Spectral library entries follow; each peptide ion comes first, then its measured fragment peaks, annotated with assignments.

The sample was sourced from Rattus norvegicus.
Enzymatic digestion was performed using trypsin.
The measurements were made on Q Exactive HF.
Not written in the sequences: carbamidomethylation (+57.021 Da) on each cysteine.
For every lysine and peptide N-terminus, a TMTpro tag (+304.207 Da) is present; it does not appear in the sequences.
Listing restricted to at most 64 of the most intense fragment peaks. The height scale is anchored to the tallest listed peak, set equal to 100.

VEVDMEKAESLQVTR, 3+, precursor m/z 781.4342
- 110.0712:10
- 120.0807:2
- 175.1188:5 [y1]
- 230.1700:5
- 232.1767:3
- 305.2142:4 [intact tag]
- 323.2249:6
- 348.2565:2
- 376.2877:2 [a1]
- 388.2877:2
- 404.2825:4 [b1]
- 451.3197:3
- 533.3253:4 [b2]
- 632.3931:2 [b3]
- 703.4099:6 [y6]
- 747.4210:8 [b4]
- 762.4697:1
- 832.4508:3 [y7]
- 878.4598:2 [b5]
- 903.4885:5 [y8]
- 1007.5030:2 [b6]
- 1056.0629:5
- 1177.6656:2
- 1190.5864:2
- 1281.6788:1
- 1335.7941:4 [y9]
- 1353.7870:2
- 1377.7239:1
- 1400.7560:3
- 1404.7551:3
- 1435.7423:2
- 1437.7488:6
- 1439.8055:3 [b7]
- 1481.7585:1
- 1490.8440:1
- 1510.8416:2 [b8]
- 1551.7671:2
- 1595.8740:13 [y11]
- 1639.8842:3 [b9]
- 1651.8455:2
- 1709.8989:3 [b10-NH3]
- 1726.9167:3 [b10]
- 1779.8853:3
- 1809.9668:5 [y13]
- 1840.0044:2 [b11]
- 1927.9370:2
- 1939.0134:8 [y14]
- 1954.9983:2
- 1967.0573:3
- 1998.9760:2
- 2008.0109:3
- 2022.0229:8
- 2026.0363:12
- 2038.0819:4
- 2051.0200:1
- 2054.0317:3
- 2093.0984:1
- 2154.1416:2
- 2165.1360:17
- 2181.1531:31
- 2183.1587:92
- 2211.1528:7
- 2323.2754:2
- 2341.2876:100
Match probability: 99%

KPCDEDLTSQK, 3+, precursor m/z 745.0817
- 110.0712:6
- 230.1701:13
- 232.1768:4
- 233.1802:10
- 305.2144:13 [intact tag]
- 323.2249:8
- 388.2887:8
- 451.3197:20 [y1]
- 562.3533:3 [y2-NH3]
- 576.3806:6
- 577.3790:15
- 579.3853:28
- 617.1866:4 [internal PCDED]
- 666.4109:23 [y3]
- 709.5218:10 [a1]
- 717.3902:3
- 720.4017:3
- 737.5166:40 [b1]
- 767.4583:18 [y4]
- 880.5419:16 [y5]
- 949.4905:6
- 953.5023:4
- 995.5692:5 [y6]
- 1109.6271:21 [b4]
- 1124.6132:10 [y7]
- 1172.6335:4
- 1193.5605:7
- 1196.5707:10
- 1238.6696:6 [b5]
- 1310.6581:4
- 1328.6593:6
- 1332.6790:5
- 1336.5841:7
- 1339.5959:11
- 1353.6960:47 [b6]
- 1397.7461:4
- 1407.6960:3
- 1466.7812:14 [b7]
- 1478.7065:5 [y10-H2O]
- 1496.7227:39 [y10]
- 1549.8187:4 [b8-H2O]
- 1567.8280:11 [b8]
- 1631.8541:3
- 1636.8490:4 [b9-H2O]
- 1671.8828:3
- 1736.9119:3
- 1764.9041:3 [b10-H2O]
- 1782.9193:4 [b10]
- 1840.9246:3
- 1846.9384:3
- 1893.9373:5
- 1902.9656:4
- 1911.9594:21
- 1919.9832:19
- 1929.0288:6
- 2001.0616:4
- 2004.0704:6
- 2055.0789:14
- 2059.0938:9
- 2073.0974:85
- 2077.1111:59
- 2102.0974:4
- 2215.2190:9
- 2233.2334:100 [precursor]
Match probability: 99%

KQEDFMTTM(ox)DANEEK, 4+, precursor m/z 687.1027
- 120.0807:8 [imm(F)]
- 226.0822:3 [internal NE-H2O]
- 230.1701:5
- 233.1802:4
- 244.0927:4 [internal NE]
- 249.0902:3 [internal TM(ox)]
- 263.0696:10 [internal M(ox)D]
- 300.1171:3
- 305.2144:7 [intact tag]
- 364.1172:10 [internal TM(ox)D]
- 388.2878:5
- 450.3165:3
- 451.3197:49 [y1]
- 465.1647:4 [internal TTM(ox)D]
- 508.3409:4
- 562.3516:9 [y2-H2O]
- 580.3622:42 [y2]
- 673.3839:3
- 691.3947:11 [y3-H2O]
- 709.4050:22 [y3]
- 737.5161:5 [b1]
- 806.4219:10 [y4-NH3]
- 823.4464:26 [y4]
- 834.4188:3
- 865.5745:6 [b2]
- 877.4597:3 [y5-NH3]
- 949.5110:4
- 952.5220:4
- 977.4695:3
- 992.4846:3 [y6-NH3]
- 994.6170:7 [b3]
- 1009.5122:3 [y6]
- 1099.5876:4
- 1109.6440:77 [b4]
- 1226.6146:5
- 1228.7177:10 [a5]
- 1230.6282:6
- 1256.7126:100 [b5]
- 1313.6665:3
- 1327.6626:4
- 1359.7581:17 [a6]
- 1387.7535:92 [b6]
- 1444.7775:11
- 1460.8064:7 [a7]
- 1470.7904:41 [b7-H2O]
- 1488.8011:55 [b7]
- 1527.8134:8
- 1543.8418:4
- 1545.8236:9
- 1553.8269:19
- 1561.8547:4 [a8]
- 1571.8376:41 [b8-H2O]
- 1589.8488:19 [b8]
- 1717.8732:4
- 1736.8815:3 [b9]
- 1769.9010:8
- 1787.9115:21 [b10-CH4SO]
- 1815.8876:4
- 1830.9546:4
- 1833.8975:4 [b10-H2O]
- 1851.9105:21 [b10]
- 1858.9486:3 [b11-CH4SO]
- 1909.9720:6
- 1922.9487:5 [b11]
Match probability: 99%

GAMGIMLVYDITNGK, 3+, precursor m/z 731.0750
- 110.0712:4
- 120.0808:14
- 136.0757:14 [imm(Y)]
- 156.0768:2
- 175.1189:2
- 185.1648:3 [internal LV-CO]
- 200.1030:2
- 201.1234:3 [internal DI-CO]
- 204.0867:2
- 213.1598:2 [internal LV]
- 215.1390:3 [internal IT]
- 229.1184:2 [internal DI]
- 230.1703:4
- 233.1803:3
- 245.1320:3 [internal IM]
- 279.0979:4 [internal YD]
- 305.2145:6 [intact tag]
- 311.1712:3
- 323.2251:5
- 348.2568:5
- 378.1660:4 [internal VYD]
- 388.2879:3
- 396.2240:3
- 404.2819:3
- 418.2986:4
- 433.2708:3 [b2]
- 451.3200:21 [y1]
- 508.3415:23 [y2]
- 548.3748:2
- 564.3134:4 [b3]
- 564.4040:4
- 580.3622:3
- 605.3587:4 [y3-NH3]
- 606.3403:3
- 621.3354:30 [b4]
- 622.3842:22 [y3]
- 678.4482:3
- 706.4144:8
- 723.4325:32 [y4]
- 733.4164:5
- 734.4193:94 [b5]
- 764.4124:2
- 819.4904:2 [y5-NH3]
- 833.4344:3
- 836.5172:7 [y5]
- 837.4615:2 [a6]
- 845.4816:2
- 864.4574:4
- 865.4594:100 [b6]
- 934.5170:4 [y6-NH3]
- 950.5486:2 [a7]
- 951.5440:9 [y6]
- 974.4468:6
- 978.5443:37 [b7]
- 991.4770:4
- 1077.6136:14 [b8]
- 1097.5846:3 [y7-NH3]
- 1114.6078:9 [y7]
- 1355.7032:6 [b10]
- 1389.8898:3
- 1461.8251:11
- 2013.0021:2
- 2031.0137:3
- 2173.1431:2
Match probability: 99%